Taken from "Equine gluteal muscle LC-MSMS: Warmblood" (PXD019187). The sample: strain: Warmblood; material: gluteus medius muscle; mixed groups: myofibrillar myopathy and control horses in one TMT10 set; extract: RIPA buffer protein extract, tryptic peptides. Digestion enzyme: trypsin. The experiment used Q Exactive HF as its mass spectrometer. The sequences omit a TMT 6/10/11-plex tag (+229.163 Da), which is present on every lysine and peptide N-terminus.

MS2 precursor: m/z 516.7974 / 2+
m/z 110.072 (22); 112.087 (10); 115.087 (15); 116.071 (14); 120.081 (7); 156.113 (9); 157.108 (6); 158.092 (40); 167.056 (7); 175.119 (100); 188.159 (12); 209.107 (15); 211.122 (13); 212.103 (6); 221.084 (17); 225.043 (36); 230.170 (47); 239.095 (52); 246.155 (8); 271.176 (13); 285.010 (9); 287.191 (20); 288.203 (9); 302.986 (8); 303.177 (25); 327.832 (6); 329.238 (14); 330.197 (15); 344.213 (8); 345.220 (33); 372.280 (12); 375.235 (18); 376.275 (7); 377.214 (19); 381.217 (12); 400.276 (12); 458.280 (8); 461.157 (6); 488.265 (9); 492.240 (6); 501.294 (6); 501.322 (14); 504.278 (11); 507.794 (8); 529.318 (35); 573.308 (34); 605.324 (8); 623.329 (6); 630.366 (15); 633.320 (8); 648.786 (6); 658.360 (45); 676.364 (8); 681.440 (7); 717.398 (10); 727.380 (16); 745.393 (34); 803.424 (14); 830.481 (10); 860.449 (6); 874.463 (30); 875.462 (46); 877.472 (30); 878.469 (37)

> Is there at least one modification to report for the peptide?
No, none.

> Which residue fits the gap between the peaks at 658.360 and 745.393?
The peaks are 87.033 apart, matching serine (S) with residue mass 87.032.

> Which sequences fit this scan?
1. GIEESLR (confident, 99%)

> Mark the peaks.
112.087 is R-NH3 immonium, 157.108 is y_1-H2O, 158.092 is y_1-NH3, 175.119 is y_1, 230.170 is cleaved tag, 271.176 is y_2-NH3, 287.191 is b_1, 288.203 is y_2, 372.280 is a_2, 375.235 is y_3, 400.276 is b_2, 501.322 is a_3, 504.278 is y_4, 507.794 is precursor-H2O++, 529.318 is b_3, 630.366 is a_4, 633.320 is y_5, 658.360 is b_4, 717.398 is a_5, 727.380 is b_5-H2O, 745.393 is b_5